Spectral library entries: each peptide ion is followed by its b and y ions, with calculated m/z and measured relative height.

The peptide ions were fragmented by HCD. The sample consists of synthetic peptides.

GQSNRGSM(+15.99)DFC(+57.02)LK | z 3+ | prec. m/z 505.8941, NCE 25
<peaks>
(147.113,20) [y1]
(186.087,160) [b2]
(260.197,20) [y2]
(273.119,10) [b3]
(415.183,10) [y6^2]
(420.228,20) [y3]
(565.260,20) [y9^2]
(567.296,40) [y4]
(622.282,130) [y10^2]
(665.798,999) [y11^2]
(682.323,50) [y5]
(829.358,10) [y6]
</peaks>

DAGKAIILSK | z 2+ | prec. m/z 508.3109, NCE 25
<peaks>
(147.113,260) [y1]
(187.071,190) [b2]
(234.145,559) [y2]
(244.093,50) [b3]
(347.229,210) [y3]
(372.188,80) [b4]
(386.768,100) [y7^2]
(391.742,10) [b8^2]
(415.279,789) [y8^2]
(435.258,20) [b9^2]
(443.225,110) [b5]
(450.797,999) [y9^2]
(460.313,140) [y4]
(556.309,130) [b6]
(573.397,130) [y5]
(644.434,440) [y6]
(669.393,150) [b7]
(772.529,40) [y7]
(782.477,150) [b8]
(829.551,140) [y8]
(869.509,80) [b9]
</peaks>

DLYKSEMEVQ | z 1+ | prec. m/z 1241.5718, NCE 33
<peaks>
(147.076,180) [y1]
(229.118,999) [b2]
(246.145,190) [y2]
(392.182,699) [b3]
(520.277,240) [b4]
(607.309,839) [b5]
(736.351,899) [b6]
(850.398,500) [y7]
(867.392,589) [b7]
(996.434,450) [b8]
(1013.461,180) [y8]
(1095.503,470) [b9]
</peaks>

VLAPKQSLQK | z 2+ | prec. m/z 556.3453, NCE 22
<peaks>
(147.113,90) [y1]
(213.160,450) [b2]
(275.171,30) [y2]
(284.197,310) [b3]
(414.751,529) [y7^2]
(450.269,999) [y8^2]
(475.287,30) [y4]
(483.293,40) [b9^2]
(506.811,220) [y9^2]
(603.346,40) [y5]
(637.403,20) [b6]
(731.441,20) [y6]
(828.494,609) [y7]
(837.519,60) [b8]
(899.531,340) [y8]
(965.578,90) [b9]
</peaks>

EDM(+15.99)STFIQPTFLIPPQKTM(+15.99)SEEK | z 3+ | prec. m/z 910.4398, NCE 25
<peaks>
(276.155,39) [y2]
(392.112,65) [b3]
(580.192,52) [b5]
(595.790,480) [y10^2]
(652.332,39) [y11^2]
(727.260,65) [b6]
(840.344,78) [b7]
(881.458,791) [y15^2]
(945.487,688) [y16^2]
(968.403,65) [b8]
(1002.030,765) [y17^2]
(1075.564,999) [y18^2]
(1093.519,39) [y9]
(1126.088,260) [y19^2]
(1169.604,324) [y20^2]
(1190.572,441) [y10]
(1243.121,39) [y21^2]
</peaks>

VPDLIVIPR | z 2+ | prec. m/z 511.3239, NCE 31
<peaks>
(175.119,30) [y1]
(197.128,100) [b2]
(272.172,160) [y2]
(312.155,180) [b3]
(385.256,220) [y3]
(425.239,120) [b4]
(461.790,929) [y8^2]
(484.324,999) [y4]
(538.324,110) [b5]
(597.408,739) [y5]
(637.392,20) [b6]
(710.492,509) [y6]
(825.519,739) [y7]
(922.572,280) [y8]
</peaks>

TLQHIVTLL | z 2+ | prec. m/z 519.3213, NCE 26
<peaks>
(132.102,779) [y1]
(215.139,440) [b2]
(245.186,480) [y2]
(346.234,110) [y3]
(346.708,60) [b6^2]
(397.232,220) [b7^2]
(453.774,120) [b8^2]
(480.257,110) [b4]
(593.341,340) [b5]
(692.409,579) [b6]
(793.457,999) [b7]
(823.504,90) [y7]
(906.541,500) [b8]
</peaks>

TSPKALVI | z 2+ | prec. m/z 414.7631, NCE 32
<peaks>
(132.102,999) [y1]
(189.087,576) [b2]
(231.170,153) [y2]
(320.723,106) [y6^2]
(414.235,59) [b4]
(415.292,129) [y4]
(485.272,235) [b5]
(543.386,82) [y5]
(598.356,458) [b6]
(640.439,353) [y6]
(697.424,94) [b7]
</peaks>

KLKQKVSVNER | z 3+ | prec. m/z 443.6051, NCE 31
<peaks>
(175.119,90) [y1]
(242.186,80) [b2]
(304.162,20) [y2]
(313.721,80) [b5^2]
(352.190,20) [y6^2]
(363.255,200) [b6^2]
(370.281,10) [b3]
(406.771,40) [b7^2]
(416.238,30) [y7^2]
(418.204,210) [y3]
(456.305,30) [b8^2]
(480.267,40) [y8^2]
(498.340,60) [b4]
(517.273,180) [y4]
(544.315,350) [y9^2]
(577.848,20) [b10^2]
(600.857,380) [y10^2]
(604.305,999) [y5]
(626.435,60) [b5]
(703.373,270) [y6]
(725.503,10) [b6]
(831.468,90) [y7]
(959.527,70) [y8]
</peaks>